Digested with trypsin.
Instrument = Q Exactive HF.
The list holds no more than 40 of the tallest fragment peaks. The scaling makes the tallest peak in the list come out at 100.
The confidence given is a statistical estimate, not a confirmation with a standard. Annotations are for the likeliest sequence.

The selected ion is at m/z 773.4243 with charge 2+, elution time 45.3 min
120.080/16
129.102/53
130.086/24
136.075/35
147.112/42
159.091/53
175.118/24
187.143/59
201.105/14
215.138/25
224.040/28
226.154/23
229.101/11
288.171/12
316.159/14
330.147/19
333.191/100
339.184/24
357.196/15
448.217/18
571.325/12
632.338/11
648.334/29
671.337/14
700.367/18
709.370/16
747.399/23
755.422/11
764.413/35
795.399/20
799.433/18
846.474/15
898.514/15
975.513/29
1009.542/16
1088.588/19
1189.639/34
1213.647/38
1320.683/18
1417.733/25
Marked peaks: y1 147.11; y2 333.19; y3 448.22; y5 648.33; y6 747.40; y7 846.47; y8 975.51; y9 1088.59; y10 1189.64; y11 1320.68; y12 1417.73; y12++ 709.37; b2 226.15; b3 357.20; b5 571.33; b6 700.37; b7 799.43; b11 1213.65; y1-H2O 129.10; y1-NH3 130.09; b3-H2O 339.18; prec-H2O++ 764.41; internal-TI-CO 187.14; internal-PM-CO 201.11; internal-TI 215.14; internal-PM 229.10; internal-PMT 330.15; internal-PMTIEV 671.34; imm. W 159.09
ID: KPMTIEVVSLDWK [confident]
PTMs: none
Chemical formula: C71H116N16O20S
Mass error: +4.4 ppm
Share of listed intensity explained: 80%
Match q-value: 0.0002
Observed mass: 1544.834 Da
Order taken from the database: S9-L10